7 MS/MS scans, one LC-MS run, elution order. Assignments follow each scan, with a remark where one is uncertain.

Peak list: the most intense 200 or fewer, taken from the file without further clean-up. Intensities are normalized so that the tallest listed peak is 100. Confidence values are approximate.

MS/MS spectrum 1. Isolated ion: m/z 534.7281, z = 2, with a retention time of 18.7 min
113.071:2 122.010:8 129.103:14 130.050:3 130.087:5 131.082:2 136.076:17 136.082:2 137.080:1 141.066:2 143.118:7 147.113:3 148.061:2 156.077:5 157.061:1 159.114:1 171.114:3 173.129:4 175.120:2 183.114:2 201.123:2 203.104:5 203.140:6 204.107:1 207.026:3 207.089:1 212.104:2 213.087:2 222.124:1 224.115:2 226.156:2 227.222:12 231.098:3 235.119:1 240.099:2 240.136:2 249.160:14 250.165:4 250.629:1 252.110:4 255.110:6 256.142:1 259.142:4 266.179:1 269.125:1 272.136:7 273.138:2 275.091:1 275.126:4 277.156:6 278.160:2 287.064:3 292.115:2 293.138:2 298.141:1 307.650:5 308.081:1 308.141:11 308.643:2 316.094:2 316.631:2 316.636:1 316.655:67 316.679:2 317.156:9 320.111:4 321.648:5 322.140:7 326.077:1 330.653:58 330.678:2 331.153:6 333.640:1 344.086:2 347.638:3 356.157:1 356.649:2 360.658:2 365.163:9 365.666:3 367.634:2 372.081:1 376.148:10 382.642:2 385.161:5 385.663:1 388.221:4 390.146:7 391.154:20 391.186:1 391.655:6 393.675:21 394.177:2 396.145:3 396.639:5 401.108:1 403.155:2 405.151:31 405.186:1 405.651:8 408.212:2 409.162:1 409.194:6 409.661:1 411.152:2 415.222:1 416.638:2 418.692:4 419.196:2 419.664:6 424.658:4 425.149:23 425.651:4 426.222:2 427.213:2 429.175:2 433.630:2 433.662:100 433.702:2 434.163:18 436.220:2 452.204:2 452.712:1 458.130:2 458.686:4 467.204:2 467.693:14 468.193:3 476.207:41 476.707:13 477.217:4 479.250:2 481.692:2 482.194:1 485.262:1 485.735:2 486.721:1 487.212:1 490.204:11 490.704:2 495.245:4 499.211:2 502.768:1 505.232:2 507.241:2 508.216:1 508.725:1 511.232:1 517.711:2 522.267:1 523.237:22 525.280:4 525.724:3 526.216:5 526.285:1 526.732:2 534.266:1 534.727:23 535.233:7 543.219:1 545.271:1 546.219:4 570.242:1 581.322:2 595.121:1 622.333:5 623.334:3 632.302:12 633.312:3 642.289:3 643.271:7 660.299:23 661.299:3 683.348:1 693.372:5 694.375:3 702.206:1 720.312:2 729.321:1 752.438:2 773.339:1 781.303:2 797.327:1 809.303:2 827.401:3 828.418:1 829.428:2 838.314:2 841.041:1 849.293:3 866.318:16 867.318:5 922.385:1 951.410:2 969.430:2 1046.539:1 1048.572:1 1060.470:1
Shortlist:
* DRHNHC[+45.9877]GIA	0.90
Marked peaks: 203.14 (y(2)), 409.16 (y(4)), 546.22 (y(5)), 797.33 (y(7)), 477.22 (y(8)++), 272.14 (b(2)), 409.19 (b(3)), 523.24 (b(4)), 660.30 (b(5)), 330.65 (b(5)++), 809.30 (b(6)), 405.15 (b(6)++), 866.32 (b(7)), 433.66 (b(7)++), 490.20 (b(8)++), 255.11 (b(2)-NH3), 391.19 (b(3)-H2O), 505.23 (b(4)-H2O), 642.29 (b(5)-H2O), 643.27 (b(5)-NH3), 321.65 (b(5)-H2O++), 322.14 (b(5)-NH3++), 396.15 (b(6)-H2O++), 396.64 (b(6)-NH3++), 849.29 (b(7)-NH3), 424.66 (b(7)-H2O++), 425.15 (b(7)-NH3++), 481.69 (b(8)-NH3++), 495.25 (a(4)), 632.30 (a(5)), 781.30 (a(6)), 525.72 (p-H2O++), 526.22 (p-NH3++), 534.73 (p++), 143.12 (internal-GI-CO), 171.11 (internal-GI), 207.03 (internal-C[+45.9877]G), 224.12 (internal-HN-CO), 252.11 (internal-HN), 287.06 (internal-HC[+45.9877]), 320.11 (internal-C[+45.9877]GI), 344.09 (internal-HC[+45.9877]G), 401.11 (internal-NHC[+45.9877]), 408.21 (internal-RHN), 458.13 (internal-NHC[+45.9877]G), 545.27 (internal-RHNH), 273.14 (b(2) iso1), 331.15 (b(5)++ iso1), 405.65 (b(6)++ iso1), 425.65 (b(7)-NH3++ iso1), 434.16 (b(7)++ iso1), 482.19 (b(8)-NH3++ iso1), 490.70 (b(8)++ iso1), 535.23 (p++ iso1), 661.30 (b(5) iso1), 867.32 (b(7) iso1)

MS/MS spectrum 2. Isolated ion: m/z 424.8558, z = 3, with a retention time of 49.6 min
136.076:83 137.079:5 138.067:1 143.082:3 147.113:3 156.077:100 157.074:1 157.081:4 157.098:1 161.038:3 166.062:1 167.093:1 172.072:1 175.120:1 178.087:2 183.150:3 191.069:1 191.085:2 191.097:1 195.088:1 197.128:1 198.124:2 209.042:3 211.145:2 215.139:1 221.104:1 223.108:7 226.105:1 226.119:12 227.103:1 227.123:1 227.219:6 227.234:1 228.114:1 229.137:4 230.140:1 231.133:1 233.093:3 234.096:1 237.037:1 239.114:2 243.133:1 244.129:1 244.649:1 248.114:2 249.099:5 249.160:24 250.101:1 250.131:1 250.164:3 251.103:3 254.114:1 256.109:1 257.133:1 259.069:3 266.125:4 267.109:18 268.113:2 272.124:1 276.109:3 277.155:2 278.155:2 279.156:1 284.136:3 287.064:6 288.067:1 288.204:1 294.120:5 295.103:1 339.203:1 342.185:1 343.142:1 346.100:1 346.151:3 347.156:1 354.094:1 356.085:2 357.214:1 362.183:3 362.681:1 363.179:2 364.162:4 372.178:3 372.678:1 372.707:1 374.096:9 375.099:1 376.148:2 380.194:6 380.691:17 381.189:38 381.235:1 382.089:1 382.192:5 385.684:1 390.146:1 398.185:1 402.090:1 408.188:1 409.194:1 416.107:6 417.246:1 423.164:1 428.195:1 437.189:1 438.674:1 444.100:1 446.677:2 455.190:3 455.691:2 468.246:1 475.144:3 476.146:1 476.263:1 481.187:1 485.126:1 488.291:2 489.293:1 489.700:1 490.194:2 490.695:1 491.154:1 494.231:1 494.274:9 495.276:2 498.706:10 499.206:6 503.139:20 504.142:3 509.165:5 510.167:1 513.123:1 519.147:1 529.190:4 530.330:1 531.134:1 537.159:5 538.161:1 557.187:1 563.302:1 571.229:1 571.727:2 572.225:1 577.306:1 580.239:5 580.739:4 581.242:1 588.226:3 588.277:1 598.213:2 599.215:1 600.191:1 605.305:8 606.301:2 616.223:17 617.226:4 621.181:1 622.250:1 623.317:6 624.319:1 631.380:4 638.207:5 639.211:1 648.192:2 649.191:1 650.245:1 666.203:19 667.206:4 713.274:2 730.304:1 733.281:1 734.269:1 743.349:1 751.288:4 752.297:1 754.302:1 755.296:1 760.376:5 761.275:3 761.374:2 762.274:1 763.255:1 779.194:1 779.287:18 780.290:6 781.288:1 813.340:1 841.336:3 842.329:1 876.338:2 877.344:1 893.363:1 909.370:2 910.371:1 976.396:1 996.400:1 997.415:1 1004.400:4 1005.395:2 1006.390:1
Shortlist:
* LYSC[+45.9877]HELPQH	0.90
Marked peaks: 156.08 (y(1)), 284.14 (y(2)), 381.19 (y(3)), 191.10 (y(3)++), 494.27 (y(4)), 623.32 (y(5)), 760.38 (y(6)), 380.69 (y(6)++), 909.37 (y(7)), 455.19 (y(7)++), 996.40 (y(8)), 498.71 (y(8)++), 580.24 (y(9)++), 277.16 (b(2)), 650.25 (b(5)), 779.29 (b(6)), 390.15 (b(6)++), 138.07 (y(1)-H2O), 266.13 (y(2)-H2O), 267.11 (y(2)-NH3), 363.18 (y(3)-H2O), 364.16 (y(3)-NH3), 476.26 (y(4)-H2O), 605.31 (y(5)-H2O), 743.35 (y(6)-NH3), 372.18 (y(6)-NH3++), 446.68 (y(7)-NH3++), 489.70 (y(8)-H2O++), 490.19 (y(8)-NH3++), 571.23 (y(9)-H2O++), 571.73 (y(9)-NH3++), 761.28 (b(6)-H2O), 249.16 (a(2)), 622.25 (a(5)), 751.29 (a(6)), 183.15 (internal-LP-CO), 198.12 (internal-PQ-CO), 209.04 (internal-SC[+45.9877]-CO), 211.15 (internal-LP), 215.14 (internal-EL-CO), 223.11 (internal-YS-CO), 226.12 (internal-PQ), 233.09 (internal-YS-H2O), 237.04 (internal-SC[+45.9877]), 243.13 (internal-EL), 251.10 (internal-YS), 259.07 (internal-C[+45.9877]H-CO), 287.06 (internal-C[+45.9877]H), 339.20 (internal-LPQ), 356.09 (internal-SC[+45.9877]H-H2O), 362.18 (internal-HEL-H2O), 374.10 (internal-SC[+45.9877]H), 380.19 (internal-HEL), 416.11 (internal-C[+45.9877]HE), 468.25 (internal-ELPQ), 503.14 (internal-SC[+45.9877]HE), 529.19 (internal-C[+45.9877]HEL), 537.16 (internal-YSC[+45.9877]H), 136.08 (immonium Y), 137.08 (immonium Y iso1), 157.08 (y(1) iso1), 227.12 (internal-PQ iso1), 234.10 (internal-YS-H2O iso1), 250.16 (a(2) iso1), 268.11 (y(2)-NH3 iso1), 288.07 (internal-C[+45.9877]H iso1), 372.68 (y(6)-NH3++ iso1), 375.10 (internal-SC[+45.9877]H iso1), 382.19 (y(3) iso1), 455.69 (y(7)++ iso1), 490.70 (y(8)-NH3++ iso1), 495.28 (y(4) iso1), 499.21 (y(8)++ iso1), 504.14 (internal-SC[+45.9877]HE iso1), 538.16 (internal-YSC[+45.9877]H iso1), 572.23 (y(9)-NH3++ iso1), 580.74 (y(9)++ iso1), 581.24 (y(9)++ iso2), 624.32 (y(5) iso1), 752.30 (a(6) iso1), 761.37 (y(6) iso1), 762.27 (b(6)-H2O iso1), 780.29 (b(6) iso1), 781.29 (b(6) iso2), 910.37 (y(7) iso1)

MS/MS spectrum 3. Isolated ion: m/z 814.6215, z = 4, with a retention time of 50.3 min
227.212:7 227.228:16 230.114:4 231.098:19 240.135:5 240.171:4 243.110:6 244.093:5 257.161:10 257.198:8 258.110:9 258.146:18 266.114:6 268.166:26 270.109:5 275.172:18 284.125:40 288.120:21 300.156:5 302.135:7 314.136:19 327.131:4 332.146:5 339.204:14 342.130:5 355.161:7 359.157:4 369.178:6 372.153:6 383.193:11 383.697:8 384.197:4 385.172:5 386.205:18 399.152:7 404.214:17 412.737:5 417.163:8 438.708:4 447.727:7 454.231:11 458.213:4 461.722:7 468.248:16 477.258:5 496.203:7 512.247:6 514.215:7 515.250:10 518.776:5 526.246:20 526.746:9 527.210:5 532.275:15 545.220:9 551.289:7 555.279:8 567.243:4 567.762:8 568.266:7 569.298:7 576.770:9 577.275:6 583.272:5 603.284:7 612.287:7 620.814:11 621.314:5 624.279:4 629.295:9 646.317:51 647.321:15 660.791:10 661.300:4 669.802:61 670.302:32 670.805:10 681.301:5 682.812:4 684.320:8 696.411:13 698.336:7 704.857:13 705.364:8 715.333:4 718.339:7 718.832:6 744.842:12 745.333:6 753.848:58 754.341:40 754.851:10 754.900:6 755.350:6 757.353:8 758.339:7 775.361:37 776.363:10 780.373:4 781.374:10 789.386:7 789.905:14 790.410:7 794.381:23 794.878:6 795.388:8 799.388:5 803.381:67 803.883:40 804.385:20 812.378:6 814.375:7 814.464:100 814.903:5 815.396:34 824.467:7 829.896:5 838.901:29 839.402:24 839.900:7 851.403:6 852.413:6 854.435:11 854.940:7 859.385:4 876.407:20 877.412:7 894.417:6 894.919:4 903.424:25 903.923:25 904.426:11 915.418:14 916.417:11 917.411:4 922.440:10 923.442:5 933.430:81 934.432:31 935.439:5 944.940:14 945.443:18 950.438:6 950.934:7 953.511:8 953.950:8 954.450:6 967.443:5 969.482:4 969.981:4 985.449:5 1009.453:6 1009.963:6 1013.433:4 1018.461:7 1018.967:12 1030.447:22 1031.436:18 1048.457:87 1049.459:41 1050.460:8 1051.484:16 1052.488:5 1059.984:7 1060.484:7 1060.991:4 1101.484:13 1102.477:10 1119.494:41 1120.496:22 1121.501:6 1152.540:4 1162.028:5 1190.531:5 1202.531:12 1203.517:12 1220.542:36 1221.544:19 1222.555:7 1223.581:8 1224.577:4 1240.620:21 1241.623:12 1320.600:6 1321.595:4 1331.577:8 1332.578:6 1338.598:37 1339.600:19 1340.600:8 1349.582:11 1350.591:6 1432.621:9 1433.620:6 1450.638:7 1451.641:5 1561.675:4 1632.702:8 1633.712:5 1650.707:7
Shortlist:
* KKS(ph)EAGIGAETADPAVAETETADGTENQEQK	0.95
Modifications: phosphorylation on S3; Theoretical neutral mass: 3254.4464 Da; Mass error: +3.2 ppm; Bonds covered: 25 of 30; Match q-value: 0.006
Marked peaks: 275.17 (y(2)), 404.21 (y(3)), 532.28 (y(4)), 646.32 (y(5)), 775.36 (y(6)), 876.41 (y(7)), 438.71 (y(7)++), 933.43 (y(8)), 1048.46 (y(9)), 1119.49 (y(10)), 1220.54 (y(11)), 1349.58 (y(12)), 1450.64 (y(13)), 1650.71 (y(15)), 257.20 (b(2)), 624.28 (b(5)), 681.30 (b(6)), 794.38 (b(7)), 851.40 (b(8)), 922.44 (b(9)), 461.72 (b(9)++), 1051.48 (b(10)), 526.25 (b(10)++), 1152.54 (b(11)), 576.77 (b(11)++), 612.29 (b(12)++), 1338.60 (b(13)), 669.80 (b(13)++), 753.85 (b(15)++), 803.38 (b(16)++), 838.90 (b(17)++), 903.42 (b(18)++), 953.95 (b(19)++), 1018.46 (b(20)++), 1162.03 (b(23)++), 1190.53 (b(24)++), 257.16 (y(2)-H2O), 258.15 (y(2)-NH3), 386.21 (y(3)-H2O), 515.25 (y(4)-NH3), 629.30 (y(5)-NH3), 757.35 (y(6)-H2O), 758.34 (y(6)-NH3), 859.39 (y(7)-NH3), 915.42 (y(8)-H2O), 458.21 (y(8)-H2O++), 1030.45 (y(9)-H2O), 1031.44 (y(9)-NH3), 1101.48 (y(10)-H2O), 1202.53 (y(11)-H2O), 1203.52 (y(11)-NH3), 1331.58 (y(12)-H2O), 1432.62 (y(13)-H2O), 1561.68 (y(14)-H2O), 1632.70 (y(15)-H2O), 950.44 (y(18)-H2O++), 240.17 (b(2)-NH3), 332.15 (b(6)-H2O++), 696.41 (b(7)-H3PO4), 824.47 (b(9)-H3PO4), 412.74 (b(9)-H3PO4++), 953.51 (b(10)-H3PO4), 477.26 (b(10)-H3PO4++), 567.76 (b(11)-H2O++), 603.28 (b(12)-H2O++), 1240.62 (b(13)-H3PO4), 620.81 (b(13)-H3PO4++), 660.79 (b(13)-H2O++), 704.86 (b(15)-H3PO4++), 744.84 (b(15)-H2O++), 745.33 (b(15)-NH3++), 789.91 (b(17)-H3PO4++), 829.90 (b(17)-H2O++), 854.44 (b(18)-H3PO4++), 894.42 (b(18)-H2O++), 944.94 (b(19)-H2O++), 969.48 (b(20)-H3PO4++), 1009.45 (b(20)-H2O++), 1059.98 (b(21)-H2O++), 230.11 (internal-QE-CO), 231.10 (internal-ET), 243.11 (internal-NQ), 244.09 (internal-EN), 258.11 (internal-QE), 268.17 (internal-PAV), 270.11 (internal-TAD-H2O), 284.13 (internal-ADP), 288.12 (internal-TAD), 300.16 (internal-VAE), 302.14 (internal-AET), 339.20 (internal-PAVA), 355.16 (internal-ADPA), 359.16 (internal-GAET), 372.15 (internal-ENQ), 383.19 (internal-DPAV), 385.17 (internal-TADP), 417.16 (internal-ETAD), 468.25 (internal-PAVAE), 569.30 (internal-PAVAET), 384.20 (internal-DPAV iso1), 526.75 (b(10)++ iso1), 568.27 (b(11)-H2O++ iso1), 577.28 (b(11)++ iso1), 621.31 (b(13)-H3PO4++ iso1), 647.32 (y(5) iso1), 670.30 (b(13)++ iso1), 670.81 (b(13)++ iso2), 705.36 (b(15)-H3PO4++ iso1), 776.36 (y(6) iso1), 790.41 (b(17)-H3PO4++ iso1), 795.39 (b(7) iso1), 803.88 (b(16)++ iso1), 804.39 (b(16)++ iso2), 839.40 (b(17)++ iso1), 839.90 (b(17)++ iso2), 852.41 (b(8) iso1), 854.94 (b(18)-H3PO4++ iso1), 877.41 (y(7) iso1), 894.92 (b(18)-H2O++ iso1), 903.92 (b(18)++ iso1), 904.43 (b(18)++ iso2), 916.42 (y(8)-H2O iso1), 923.44 (b(9) iso1), 934.43 (y(8) iso1), 935.44 (y(8) iso2), 945.44 (b(19)-H2O++ iso1), 950.93 (y(18)-H2O++ iso1), 954.45 (b(19)++ iso1), 969.98 (b(20)-H3PO4++ iso1), 1009.96 (b(20)-H2O++ iso1), 1018.97 (b(20)++ iso1), 1049.46 (y(9) iso1), 1050.46 (y(9) iso2), 1052.49 (b(10) iso1), 1060.48 (b(21)-H2O++ iso1), 1060.99 (b(21)-H2O++ iso2), 1120.50 (y(10) iso1), 1121.50 (y(10) iso2), 1221.54 (y(11) iso1), 1222.56 (y(11) iso2), 1241.62 (b(13)-H3PO4 iso1), 1332.58 (y(12)-H2O iso1), 1339.60 (b(13) iso1), 1340.60 (b(13) iso2), 1350.59 (y(12) iso1), 1433.62 (y(13)-H2O iso1), 1451.64 (y(13) iso1), 1633.71 (y(15)-H2O iso1)

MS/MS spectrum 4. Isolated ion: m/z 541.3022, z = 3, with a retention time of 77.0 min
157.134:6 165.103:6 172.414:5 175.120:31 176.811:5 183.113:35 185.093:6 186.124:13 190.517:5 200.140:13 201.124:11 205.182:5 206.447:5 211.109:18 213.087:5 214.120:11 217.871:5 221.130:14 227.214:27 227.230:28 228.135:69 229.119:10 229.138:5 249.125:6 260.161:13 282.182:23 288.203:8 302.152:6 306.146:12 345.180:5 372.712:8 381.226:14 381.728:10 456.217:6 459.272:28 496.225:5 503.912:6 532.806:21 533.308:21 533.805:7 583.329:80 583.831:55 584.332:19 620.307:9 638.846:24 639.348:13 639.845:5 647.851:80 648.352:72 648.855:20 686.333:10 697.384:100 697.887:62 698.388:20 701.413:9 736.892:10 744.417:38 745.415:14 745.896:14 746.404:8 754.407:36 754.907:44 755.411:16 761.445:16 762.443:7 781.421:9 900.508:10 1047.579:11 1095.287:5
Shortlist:
* LNVETFGVPGRYLR picked at isotope +1	0.99
Modifications: none; Theoretical neutral mass: 1619.8784 Da; Bonds covered: 9 of 13; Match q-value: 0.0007
Marked peaks: 175.12 (y(1)), 288.20 (y(2)), 761.45 (y(6)), 381.23 (y(6)++), 459.27 (y(8)++), 532.81 (y(9)++), 583.33 (y(10)++), 647.85 (y(11)++), 697.38 (y(12)++), 754.41 (y(13)++), 228.14 (b(2)), 744.42 (y(6)-NH3), 372.71 (y(6)-NH3++), 900.51 (y(8)-NH3), 1047.58 (y(9)-NH3), 638.85 (y(11)-H2O++), 745.90 (y(13)-NH3++), 211.11 (b(2)-NH3), 200.14 (a(2)), 186.12 (internal-NV-CO), 201.12 (internal-VE-CO), 214.12 (internal-NV), 221.13 (internal-TF-CO), 229.12 (internal-VE), 249.13 (internal-TF), 306.15 (internal-TFG), 229.14 (b(2) iso1), 381.73 (y(6)++ iso1), 533.31 (y(9)++ iso1), 533.81 (y(9)++ iso2), 583.83 (y(10)++ iso1), 584.33 (y(10)++ iso2), 639.35 (y(11)-H2O++ iso1), 639.85 (y(11)-H2O++ iso2), 648.35 (y(11)++ iso1), 648.86 (y(11)++ iso2), 697.89 (y(12)++ iso1), 698.39 (y(12)++ iso2), 745.42 (y(6)-NH3 iso1), 746.40 (y(13)-NH3++ iso1), 754.91 (y(13)++ iso1), 755.41 (y(13)++ iso2), 762.44 (y(6) iso1)

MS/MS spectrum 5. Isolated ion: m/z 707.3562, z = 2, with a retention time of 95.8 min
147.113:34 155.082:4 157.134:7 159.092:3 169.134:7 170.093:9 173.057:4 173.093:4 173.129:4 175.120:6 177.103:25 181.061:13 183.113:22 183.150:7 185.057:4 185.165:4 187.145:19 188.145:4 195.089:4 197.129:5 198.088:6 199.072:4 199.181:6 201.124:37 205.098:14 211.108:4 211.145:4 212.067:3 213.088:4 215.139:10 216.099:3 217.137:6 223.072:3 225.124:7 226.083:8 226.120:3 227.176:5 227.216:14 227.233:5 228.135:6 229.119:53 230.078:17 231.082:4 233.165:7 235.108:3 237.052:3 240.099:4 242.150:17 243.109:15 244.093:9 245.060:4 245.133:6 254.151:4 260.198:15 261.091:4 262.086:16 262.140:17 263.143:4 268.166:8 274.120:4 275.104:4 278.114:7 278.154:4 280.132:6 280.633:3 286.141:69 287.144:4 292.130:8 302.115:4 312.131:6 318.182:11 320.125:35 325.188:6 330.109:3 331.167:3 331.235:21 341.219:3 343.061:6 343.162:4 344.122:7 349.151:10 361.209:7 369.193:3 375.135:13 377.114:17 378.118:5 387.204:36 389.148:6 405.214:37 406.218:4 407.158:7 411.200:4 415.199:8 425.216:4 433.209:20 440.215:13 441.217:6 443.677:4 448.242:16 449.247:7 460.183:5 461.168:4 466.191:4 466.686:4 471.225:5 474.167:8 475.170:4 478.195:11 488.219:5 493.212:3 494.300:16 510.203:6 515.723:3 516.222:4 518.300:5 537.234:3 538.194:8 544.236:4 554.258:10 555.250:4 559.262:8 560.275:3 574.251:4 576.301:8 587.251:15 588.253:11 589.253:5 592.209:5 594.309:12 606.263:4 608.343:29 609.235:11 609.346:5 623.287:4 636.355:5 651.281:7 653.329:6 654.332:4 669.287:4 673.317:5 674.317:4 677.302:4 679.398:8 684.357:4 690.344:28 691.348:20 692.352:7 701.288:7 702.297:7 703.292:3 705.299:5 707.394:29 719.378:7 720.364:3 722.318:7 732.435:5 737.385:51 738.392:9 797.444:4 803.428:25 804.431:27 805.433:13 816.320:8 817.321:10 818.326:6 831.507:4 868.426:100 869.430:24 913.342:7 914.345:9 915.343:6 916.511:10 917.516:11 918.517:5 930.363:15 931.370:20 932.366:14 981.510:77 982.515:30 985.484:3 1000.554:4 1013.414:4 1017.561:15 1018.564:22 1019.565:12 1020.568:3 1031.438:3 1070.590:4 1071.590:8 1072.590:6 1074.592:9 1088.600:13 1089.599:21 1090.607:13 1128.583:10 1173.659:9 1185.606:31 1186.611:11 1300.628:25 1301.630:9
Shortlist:
* LN(deam)GFLMENYALK	0.99
Modifications: deamidation on N2; Theoretical neutral mass: 1412.7010 Da; Mass error: -2.2 ppm; Bonds covered: 11 of 11; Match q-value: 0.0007
Marked peaks: 147.11 (y(1)), 260.20 (y(2)), 331.24 (y(3)), 494.30 (y(4)), 608.34 (y(5)), 737.39 (y(6)), 369.19 (y(6)++), 868.43 (y(7)), 981.51 (y(8)), 1128.58 (y(9)), 1185.61 (y(10)), 1300.63 (y(11)), 229.12 (b(2)), 286.14 (b(3)), 433.21 (b(4)), 719.38 (y(6)-H2O), 720.36 (y(6)-NH3), 211.11 (b(2)-H2O), 415.20 (b(4)-H2O), 201.12 (a(2)), 405.21 (a(4)), 318.18 (internal-GFL), 320.13 (internal-N(deam)GF), 349.15 (internal-NYA), 375.14 (internal-MEN), 389.15 (internal-ENY-H2O), 407.16 (internal-ENY), 478.20 (internal-ENYA), 488.22 (internal-LMEN), 287.14 (b(3) iso1), 406.22 (a(4) iso1), 609.35 (y(5) iso1), 738.39 (y(6) iso1), 869.43 (y(7) iso1), 982.52 (y(8) iso1), 1186.61 (y(10) iso1), 1301.63 (y(11) iso1)

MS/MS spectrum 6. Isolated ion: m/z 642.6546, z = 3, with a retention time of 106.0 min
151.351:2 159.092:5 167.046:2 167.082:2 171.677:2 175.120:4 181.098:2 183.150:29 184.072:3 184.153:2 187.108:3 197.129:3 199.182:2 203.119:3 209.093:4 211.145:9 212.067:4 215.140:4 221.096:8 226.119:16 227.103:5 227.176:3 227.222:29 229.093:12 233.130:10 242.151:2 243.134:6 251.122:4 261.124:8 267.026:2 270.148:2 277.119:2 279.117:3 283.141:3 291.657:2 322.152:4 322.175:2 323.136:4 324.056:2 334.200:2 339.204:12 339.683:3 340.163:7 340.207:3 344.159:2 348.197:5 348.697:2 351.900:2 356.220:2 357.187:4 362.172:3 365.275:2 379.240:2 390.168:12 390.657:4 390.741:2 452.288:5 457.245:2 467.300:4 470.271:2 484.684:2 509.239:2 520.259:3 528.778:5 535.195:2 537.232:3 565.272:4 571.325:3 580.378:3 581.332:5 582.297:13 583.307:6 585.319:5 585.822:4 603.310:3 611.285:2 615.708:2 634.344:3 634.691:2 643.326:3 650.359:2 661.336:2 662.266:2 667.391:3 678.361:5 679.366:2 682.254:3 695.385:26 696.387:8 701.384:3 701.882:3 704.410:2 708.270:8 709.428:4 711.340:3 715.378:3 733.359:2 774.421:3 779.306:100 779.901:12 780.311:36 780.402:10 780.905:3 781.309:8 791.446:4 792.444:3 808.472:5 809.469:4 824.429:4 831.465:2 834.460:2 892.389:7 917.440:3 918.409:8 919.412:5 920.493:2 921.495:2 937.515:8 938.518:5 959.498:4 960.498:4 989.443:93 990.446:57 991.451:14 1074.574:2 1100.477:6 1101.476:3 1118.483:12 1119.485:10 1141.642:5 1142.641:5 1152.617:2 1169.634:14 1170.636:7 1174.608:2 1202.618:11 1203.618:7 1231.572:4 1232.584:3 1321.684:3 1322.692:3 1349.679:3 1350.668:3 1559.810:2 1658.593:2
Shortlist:
* NNKPQLLEPIPYEFMA plus a sodium ion in place of a proton (+21.982 Da), site not determined	0.90
Marked peaks: 221.10 (y(2)), 1118.48 (y(9)), 1231.57 (y(10)), 229.09 (b(2)), 357.19 (b(3)), 582.30 (b(5)), 291.66 (b(5)++), 695.39 (b(6)), 348.20 (b(6)++), 808.47 (b(7)), 959.50 (b(8)), 528.78 (b(9)++), 1169.63 (b(10)), 585.32 (b(10)++), 715.38 (b(12)++), 779.90 (b(13)++), 1100.48 (y(9)-H2O), 212.07 (b(2)-NH3), 340.16 (b(3)-NH3), 565.27 (b(5)-NH3), 283.14 (b(5)-NH3++), 678.36 (b(6)-NH3), 339.68 (b(6)-NH3++), 791.45 (b(7)-NH3), 520.26 (b(9)-NH3++), 1152.62 (b(10)-NH3), 667.39 (a(6)), 1141.64 (a(10)), 339.20 (internal-PQL), 344.16 (internal-LE(na)P-H2O), 362.17 (internal-LE(na)P), 390.17 (internal-PYE), 452.29 (internal-PQLL), 467.30 (internal-KPQL), 537.23 (internal-PYEF), 603.31 (internal-PQLLE(na)), 340.21 (internal-PQL iso1), 348.70 (b(6)++ iso1), 585.82 (b(10)++ iso1), 679.37 (b(6)-NH3 iso1), 696.39 (b(6) iso1), 780.40 (b(13)++ iso1), 780.91 (b(13)++ iso2), 792.44 (b(7)-NH3 iso1), 809.47 (b(7) iso1), 960.50 (b(8) iso1), 1101.48 (y(9)-H2O iso1), 1119.49 (y(9) iso1), 1142.64 (a(10) iso1), 1170.64 (b(10) iso1), 1232.58 (y(10) iso1)

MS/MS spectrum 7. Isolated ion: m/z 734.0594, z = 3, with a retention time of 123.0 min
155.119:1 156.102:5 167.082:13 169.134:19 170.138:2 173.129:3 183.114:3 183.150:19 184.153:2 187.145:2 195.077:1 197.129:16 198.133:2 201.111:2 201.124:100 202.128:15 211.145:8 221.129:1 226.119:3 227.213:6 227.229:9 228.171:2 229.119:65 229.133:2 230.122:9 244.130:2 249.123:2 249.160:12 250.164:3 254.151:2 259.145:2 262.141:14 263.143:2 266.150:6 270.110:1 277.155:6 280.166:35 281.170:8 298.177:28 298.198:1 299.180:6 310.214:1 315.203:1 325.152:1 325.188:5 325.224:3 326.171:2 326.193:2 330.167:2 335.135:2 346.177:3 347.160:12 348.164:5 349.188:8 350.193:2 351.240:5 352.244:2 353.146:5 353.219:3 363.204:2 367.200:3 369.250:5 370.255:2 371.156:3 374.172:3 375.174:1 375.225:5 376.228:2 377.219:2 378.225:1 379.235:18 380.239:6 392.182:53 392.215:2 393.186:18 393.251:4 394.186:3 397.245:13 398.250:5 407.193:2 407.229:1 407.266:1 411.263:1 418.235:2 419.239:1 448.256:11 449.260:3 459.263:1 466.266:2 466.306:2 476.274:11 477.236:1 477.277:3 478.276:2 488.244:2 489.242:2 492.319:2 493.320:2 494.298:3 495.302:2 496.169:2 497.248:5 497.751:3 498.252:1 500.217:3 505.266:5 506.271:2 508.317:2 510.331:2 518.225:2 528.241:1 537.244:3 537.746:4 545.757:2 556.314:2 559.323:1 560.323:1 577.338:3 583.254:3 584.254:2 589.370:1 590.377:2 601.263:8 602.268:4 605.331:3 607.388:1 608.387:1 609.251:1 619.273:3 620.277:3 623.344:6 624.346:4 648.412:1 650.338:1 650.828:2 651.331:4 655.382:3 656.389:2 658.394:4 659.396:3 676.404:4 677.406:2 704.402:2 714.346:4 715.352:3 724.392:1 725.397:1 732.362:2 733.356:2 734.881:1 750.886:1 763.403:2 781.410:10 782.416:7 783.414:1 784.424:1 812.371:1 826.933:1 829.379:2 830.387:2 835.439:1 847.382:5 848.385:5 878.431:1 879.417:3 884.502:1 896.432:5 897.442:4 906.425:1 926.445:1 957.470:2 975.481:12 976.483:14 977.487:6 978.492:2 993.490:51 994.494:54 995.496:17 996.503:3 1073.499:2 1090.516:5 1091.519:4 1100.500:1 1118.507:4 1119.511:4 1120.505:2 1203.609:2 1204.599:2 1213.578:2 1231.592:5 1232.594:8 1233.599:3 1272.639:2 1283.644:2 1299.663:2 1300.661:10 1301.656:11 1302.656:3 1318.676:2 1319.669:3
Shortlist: no confident match

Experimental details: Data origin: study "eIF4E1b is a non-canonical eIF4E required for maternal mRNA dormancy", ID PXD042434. organism=Danio rerio. The study asks how the germline-specific cap-binding protein eIF4E1b stores and represses maternal mRNAs in zebrafish. Interaction partners were identified by anti-GFP immunoprecipitation with mass spectrometry from oocytes and embryos expressing GFP-tagged eIF4E1b or eIF4E1c, with wild-type lysates as bead controls. TMT proteomics of embryo stages and proteomics of mutant gonads were also performed. The sample was digested using trypsin. The technique used to fragment the peptides was HCD.